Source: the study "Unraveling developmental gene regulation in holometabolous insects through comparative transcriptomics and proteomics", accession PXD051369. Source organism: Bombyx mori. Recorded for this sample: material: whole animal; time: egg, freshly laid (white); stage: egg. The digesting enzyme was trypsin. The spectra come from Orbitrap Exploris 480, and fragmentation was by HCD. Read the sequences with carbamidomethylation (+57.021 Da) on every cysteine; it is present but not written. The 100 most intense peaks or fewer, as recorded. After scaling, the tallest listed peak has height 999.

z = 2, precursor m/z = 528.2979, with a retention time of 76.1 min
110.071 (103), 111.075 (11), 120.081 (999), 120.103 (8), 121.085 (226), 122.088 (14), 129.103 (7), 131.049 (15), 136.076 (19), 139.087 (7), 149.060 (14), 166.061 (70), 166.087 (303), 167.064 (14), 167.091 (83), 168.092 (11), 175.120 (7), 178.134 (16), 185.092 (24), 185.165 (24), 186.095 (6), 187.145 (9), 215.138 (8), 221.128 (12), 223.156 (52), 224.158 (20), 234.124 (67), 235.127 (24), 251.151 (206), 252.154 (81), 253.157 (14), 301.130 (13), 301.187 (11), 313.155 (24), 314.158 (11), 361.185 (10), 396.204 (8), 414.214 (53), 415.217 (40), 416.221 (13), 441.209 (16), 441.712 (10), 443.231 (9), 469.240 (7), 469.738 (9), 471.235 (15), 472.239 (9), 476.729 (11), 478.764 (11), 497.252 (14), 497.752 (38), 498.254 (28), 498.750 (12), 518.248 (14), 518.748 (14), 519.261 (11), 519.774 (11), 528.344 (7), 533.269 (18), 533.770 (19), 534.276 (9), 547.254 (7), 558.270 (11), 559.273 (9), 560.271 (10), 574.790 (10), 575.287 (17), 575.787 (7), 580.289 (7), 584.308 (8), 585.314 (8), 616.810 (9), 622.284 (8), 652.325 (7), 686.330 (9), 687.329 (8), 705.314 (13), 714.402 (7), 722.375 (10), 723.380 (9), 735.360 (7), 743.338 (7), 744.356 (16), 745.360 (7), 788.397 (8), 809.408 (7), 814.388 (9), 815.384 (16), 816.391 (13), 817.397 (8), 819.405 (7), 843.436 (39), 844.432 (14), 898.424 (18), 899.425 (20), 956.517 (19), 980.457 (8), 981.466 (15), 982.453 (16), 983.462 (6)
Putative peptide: unassigned
Measured neutral mass: 1054.581 Da